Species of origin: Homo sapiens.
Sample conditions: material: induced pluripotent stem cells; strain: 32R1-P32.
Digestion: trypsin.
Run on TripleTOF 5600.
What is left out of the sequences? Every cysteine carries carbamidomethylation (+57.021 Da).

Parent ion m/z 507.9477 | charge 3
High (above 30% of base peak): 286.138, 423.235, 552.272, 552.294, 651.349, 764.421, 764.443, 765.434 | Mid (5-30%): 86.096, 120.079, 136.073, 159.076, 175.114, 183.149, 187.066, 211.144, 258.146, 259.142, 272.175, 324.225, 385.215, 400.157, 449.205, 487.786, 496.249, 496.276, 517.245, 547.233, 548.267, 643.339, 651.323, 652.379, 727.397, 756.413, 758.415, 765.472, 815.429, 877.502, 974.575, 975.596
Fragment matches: [(423.235, "y3 +FTR"), (552.272, "y4 +E"), (651.349, "y5 +V"), (764.421, "y6 +L"), (877.502, "y7 +I"), (974.575, "y8 +P"), (487.786, "y8^2"), (286.138, "b3 +DAV"), (385.215, "b4 +V"), (548.267, "b5 +Y"), (758.415, "b7 +PI"), (259.142, "y2-17"), (159.076, "a2"), (258.146, "a3"), (183.149, "int. PI-28"), (211.144, "int. PI"), (324.225, "int. PIL"), (86.096, "immonium L/I"), (120.079, "immonium F"), (136.073, "immonium Y")]
Proposed sequence: DAVVYPILVEFTR (very strong, 99%)
Modifications: none; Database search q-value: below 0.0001; Protein match: Hypoxia up-regulated protein 1 (HYOU1, Q9Y4L1); Measured neutral mass: 1520.821 Da